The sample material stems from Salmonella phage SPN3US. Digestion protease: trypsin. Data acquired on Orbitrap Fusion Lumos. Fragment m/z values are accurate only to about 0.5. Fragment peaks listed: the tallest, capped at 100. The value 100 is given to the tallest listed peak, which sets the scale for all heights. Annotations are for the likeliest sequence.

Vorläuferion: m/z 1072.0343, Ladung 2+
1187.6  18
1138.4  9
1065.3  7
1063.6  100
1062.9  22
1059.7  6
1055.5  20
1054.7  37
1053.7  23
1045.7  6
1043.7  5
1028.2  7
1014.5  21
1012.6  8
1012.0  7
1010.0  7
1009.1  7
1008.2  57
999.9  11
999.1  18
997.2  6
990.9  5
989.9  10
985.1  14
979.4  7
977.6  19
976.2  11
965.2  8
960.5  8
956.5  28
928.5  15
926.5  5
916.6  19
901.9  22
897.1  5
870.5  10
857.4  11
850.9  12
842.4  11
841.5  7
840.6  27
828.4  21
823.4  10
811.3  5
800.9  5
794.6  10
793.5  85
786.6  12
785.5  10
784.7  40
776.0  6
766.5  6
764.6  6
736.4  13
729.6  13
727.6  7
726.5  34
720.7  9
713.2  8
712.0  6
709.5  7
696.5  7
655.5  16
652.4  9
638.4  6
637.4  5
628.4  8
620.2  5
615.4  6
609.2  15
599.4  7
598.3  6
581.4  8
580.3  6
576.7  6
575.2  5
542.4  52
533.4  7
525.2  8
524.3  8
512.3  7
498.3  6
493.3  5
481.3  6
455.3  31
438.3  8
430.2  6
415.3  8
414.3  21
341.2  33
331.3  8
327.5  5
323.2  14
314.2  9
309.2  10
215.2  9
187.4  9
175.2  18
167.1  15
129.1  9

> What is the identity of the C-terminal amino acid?
Lysine (K)

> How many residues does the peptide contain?
18 residues.

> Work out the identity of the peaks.
- 129.1: y1-18
- 215.2: b2
- 314.2: b3
- 323.2: y2-18
- 341.2: y2
- 438.3: y3-17
- 455.3: y3
- 524.3: y4-18
- 542.4: y4
- 637.4: y5-18
- 638.4: y5-17
- 655.5: y5
- 726.5: y6
- 727.6: y6 isotope
- 784.7: y13-18^2+
- 793.5: y13^2+
- 811.3: b7-17
- 823.4: y7-17
- 828.4: b7
- 840.6: y7
- 841.5: y7 isotope
- 850.9: y14^2+
- 928.5: a8
- 956.5: b8
- 960.5: y8-17
- 965.2: y16^2+
- 977.6: y8
- 1053.7: b9
- 1187.6: y10

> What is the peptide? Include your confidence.
DVVEDNRQPLHNALSNH[+57.0215]K
How sure: probable, 90%
Not ruled out: -

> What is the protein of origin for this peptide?
Putative major capsid protein (SPN3US_0075, G5DEG8), residues 196 to 213.